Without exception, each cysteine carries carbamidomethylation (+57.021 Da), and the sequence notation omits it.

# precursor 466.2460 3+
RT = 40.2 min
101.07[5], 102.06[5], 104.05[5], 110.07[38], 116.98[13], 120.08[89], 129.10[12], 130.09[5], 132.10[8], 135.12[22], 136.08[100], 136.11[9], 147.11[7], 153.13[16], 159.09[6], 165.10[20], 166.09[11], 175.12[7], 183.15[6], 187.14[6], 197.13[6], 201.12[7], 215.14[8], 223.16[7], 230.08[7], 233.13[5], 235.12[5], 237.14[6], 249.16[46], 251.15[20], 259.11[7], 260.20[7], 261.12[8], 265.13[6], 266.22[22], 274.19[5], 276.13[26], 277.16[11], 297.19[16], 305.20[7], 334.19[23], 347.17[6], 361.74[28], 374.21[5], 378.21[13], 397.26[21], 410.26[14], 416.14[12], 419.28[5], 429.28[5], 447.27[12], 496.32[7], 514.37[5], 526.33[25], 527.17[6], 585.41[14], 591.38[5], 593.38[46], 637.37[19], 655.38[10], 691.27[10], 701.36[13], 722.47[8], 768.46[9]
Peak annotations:
  147.11 y1
  260.20 y2
  397.26 y3
  496.32 y4
  593.38 y5
  297.19 y5^2
  276.13 b2
  347.17 b3
  691.27 b6
  129.10 y1-H2O
  130.09 y1-NH3
  259.11 b2-NH3
  334.19 PVH internal
  416.14 ADND internal
  447.27 LPVH internal
  101.07 imm. Q
  110.07 imm. H
  120.08 imm. F
Peptide: FQADNDLPVHLK (prob. 99%)
Precursor error: +1.1 ppm; Explained intensity: 37%; Cleavages seen: 8 of 11; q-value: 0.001; Source protein: Cytochrome c oxidase subunit 7A1, mitochondrial (Cox7a1, P56392); Protein positions: 33-44; Residues the ladder does not order: F1-Q2, D4-D6

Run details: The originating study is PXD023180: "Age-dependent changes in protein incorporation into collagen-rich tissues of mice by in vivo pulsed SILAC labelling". The origin of the sample is Mus musculus. Recorded for this sample: treatment: pulsed SILAC heavy lysine diet. Proteolysis was carried out with trypsin. Fragmentation was done with HCD.